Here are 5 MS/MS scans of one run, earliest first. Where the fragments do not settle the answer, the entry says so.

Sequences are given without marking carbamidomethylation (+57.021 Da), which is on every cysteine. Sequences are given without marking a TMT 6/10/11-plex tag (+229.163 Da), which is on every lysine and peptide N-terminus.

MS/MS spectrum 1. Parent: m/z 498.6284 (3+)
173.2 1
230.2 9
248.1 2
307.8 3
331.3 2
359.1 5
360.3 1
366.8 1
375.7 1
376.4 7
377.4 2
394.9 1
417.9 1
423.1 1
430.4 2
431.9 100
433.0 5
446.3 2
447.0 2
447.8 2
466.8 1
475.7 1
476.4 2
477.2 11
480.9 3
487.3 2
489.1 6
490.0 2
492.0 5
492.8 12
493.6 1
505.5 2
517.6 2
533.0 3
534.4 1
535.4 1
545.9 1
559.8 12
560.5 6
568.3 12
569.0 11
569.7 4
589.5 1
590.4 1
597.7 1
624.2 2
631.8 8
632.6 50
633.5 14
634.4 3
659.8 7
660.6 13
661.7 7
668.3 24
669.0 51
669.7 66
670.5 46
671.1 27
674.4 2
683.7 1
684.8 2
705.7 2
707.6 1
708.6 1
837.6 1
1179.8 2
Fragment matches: 307.8 b(4)-H2O++ | 359.1 b(1) | 376.4 y(1) | 377.4 y(1) M+1 | 430.4 b(2) | 431.9 y(3)++ | 487.3 y(2)-H2O | 492.8 precursor-H2O+++ | 533.0 y(5)++ | 568.3 y(6)++ | 632.6 b(4) | 633.5 b(4) M+1
Candidate: EASDKEK - high, 90%
Mods: only the fixed ones | Theoretical neutral mass: 1492.8706 Da | Share of listed intensity explained: 36% | Neutral mass: 1492.863 Da

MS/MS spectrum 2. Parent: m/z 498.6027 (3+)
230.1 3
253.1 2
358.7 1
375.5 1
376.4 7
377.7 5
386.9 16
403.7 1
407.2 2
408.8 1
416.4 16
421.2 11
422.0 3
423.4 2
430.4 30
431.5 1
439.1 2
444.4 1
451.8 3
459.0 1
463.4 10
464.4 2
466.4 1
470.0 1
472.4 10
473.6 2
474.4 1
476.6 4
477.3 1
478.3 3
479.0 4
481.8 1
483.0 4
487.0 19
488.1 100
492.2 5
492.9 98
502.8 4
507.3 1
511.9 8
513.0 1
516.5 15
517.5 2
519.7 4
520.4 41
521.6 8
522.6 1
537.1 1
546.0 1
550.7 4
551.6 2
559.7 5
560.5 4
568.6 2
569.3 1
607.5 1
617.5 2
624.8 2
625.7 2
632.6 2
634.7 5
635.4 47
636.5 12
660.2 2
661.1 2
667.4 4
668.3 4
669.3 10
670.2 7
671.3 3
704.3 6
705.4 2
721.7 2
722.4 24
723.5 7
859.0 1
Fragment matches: 376.4 y(1) | 421.2 b(5)-H2O++ | 430.4 b(5)++ | 463.4 y(2) | 464.4 y(2) M+1 | 488.1 b(6)++ | 492.9 precursor-H2O+++ | 516.5 b(7)++ | 519.7 y(7)++ | 520.4 y(3) | 521.6 y(3) M+1 | 635.4 y(4) | 636.5 y(4) M+1
Candidate: LLQDCDGSK - very low, 25%
Neutral mass: 1492.786 Da

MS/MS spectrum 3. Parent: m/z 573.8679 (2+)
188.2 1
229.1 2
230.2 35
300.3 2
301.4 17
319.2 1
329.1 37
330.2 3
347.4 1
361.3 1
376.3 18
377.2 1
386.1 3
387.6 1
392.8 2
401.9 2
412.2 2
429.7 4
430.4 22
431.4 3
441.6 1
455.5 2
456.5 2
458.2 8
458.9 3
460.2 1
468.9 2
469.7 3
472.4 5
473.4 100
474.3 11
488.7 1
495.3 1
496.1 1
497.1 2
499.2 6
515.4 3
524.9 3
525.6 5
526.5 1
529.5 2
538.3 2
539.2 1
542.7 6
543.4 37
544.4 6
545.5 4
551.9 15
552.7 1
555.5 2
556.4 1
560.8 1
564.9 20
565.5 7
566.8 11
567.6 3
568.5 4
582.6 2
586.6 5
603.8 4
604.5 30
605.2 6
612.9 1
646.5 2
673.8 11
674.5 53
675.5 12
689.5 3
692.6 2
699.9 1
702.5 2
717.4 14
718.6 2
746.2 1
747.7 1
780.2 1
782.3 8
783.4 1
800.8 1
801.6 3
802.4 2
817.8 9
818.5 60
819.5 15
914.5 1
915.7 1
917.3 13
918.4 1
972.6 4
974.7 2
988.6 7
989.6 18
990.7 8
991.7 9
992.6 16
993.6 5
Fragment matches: 301.4 a(1) | 329.1 b(1) | 386.1 b(2) | 430.4 b(6)++ | 458.2 y(4) | 564.9 precursor-H2O++ | 689.5 b(4) | 818.5 y(7) | 819.5 y(7) M+1 | 972.6 b(7)
Candidate: VGRFLGLR - moderate, 70%
Neutral mass: 1145.721 Da

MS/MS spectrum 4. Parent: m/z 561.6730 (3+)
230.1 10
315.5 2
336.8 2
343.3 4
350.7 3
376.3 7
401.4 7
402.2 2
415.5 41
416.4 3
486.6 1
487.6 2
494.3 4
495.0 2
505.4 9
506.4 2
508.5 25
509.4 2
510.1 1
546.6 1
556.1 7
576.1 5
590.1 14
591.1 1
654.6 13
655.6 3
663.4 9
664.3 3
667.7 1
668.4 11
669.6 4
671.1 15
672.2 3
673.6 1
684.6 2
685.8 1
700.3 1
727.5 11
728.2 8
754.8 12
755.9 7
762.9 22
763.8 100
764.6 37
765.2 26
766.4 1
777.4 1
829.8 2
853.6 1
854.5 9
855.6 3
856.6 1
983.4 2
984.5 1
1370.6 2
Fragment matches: 343.3 b(1) | 350.7 b(2)++ | 376.3 y(1) | 415.5 b(3)++ | 505.4 y(2) | 506.4 y(2) M+1 | 508.5 b(4)++ | 590.1 b(5)++ | 654.6 b(6)++ | 668.4 y(3) | 669.6 y(3) M+1 | 671.1 y(6)++ | 854.5 y(4) | 855.6 y(4) M+1
Candidate: IKEWYEK - high, 95%
Mods: only the fixed ones | Theoretical neutral mass: 1682.0012 Da | Share of listed intensity explained: 34% | Neutral mass: 1681.997 Da

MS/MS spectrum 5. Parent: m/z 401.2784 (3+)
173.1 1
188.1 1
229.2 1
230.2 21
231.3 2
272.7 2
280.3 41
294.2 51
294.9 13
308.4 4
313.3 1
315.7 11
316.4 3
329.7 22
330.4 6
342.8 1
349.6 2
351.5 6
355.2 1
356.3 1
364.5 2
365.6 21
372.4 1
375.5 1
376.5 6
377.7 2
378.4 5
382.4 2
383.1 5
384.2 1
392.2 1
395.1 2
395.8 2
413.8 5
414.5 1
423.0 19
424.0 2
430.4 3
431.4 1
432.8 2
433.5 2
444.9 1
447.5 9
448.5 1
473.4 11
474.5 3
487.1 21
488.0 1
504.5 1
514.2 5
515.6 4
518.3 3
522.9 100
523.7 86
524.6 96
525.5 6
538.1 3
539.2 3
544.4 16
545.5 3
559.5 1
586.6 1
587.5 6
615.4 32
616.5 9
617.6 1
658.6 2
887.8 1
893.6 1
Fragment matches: none made
Candidate: none found
Neutral mass: 1200.813 Da

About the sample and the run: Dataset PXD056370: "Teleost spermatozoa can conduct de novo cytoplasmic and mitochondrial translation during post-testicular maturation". Species of origin: Sparus aurata. The study asks whether gilthead seabream spermatozoa synthesise proteins during post-testicular maturation. Germ cells and spermatozoa at successive stages (testicular haploid germ cells, intratesticular, excurrent duct and ejaculated sperm) were compared by TMT quantitative proteomics, complemented by in vitro incubation, motility assays and polysome profiling. Digestion was done with trypsin. Spectra were acquired by CID fragmentation. Expect fragment mass errors of up to 0.5 m/z.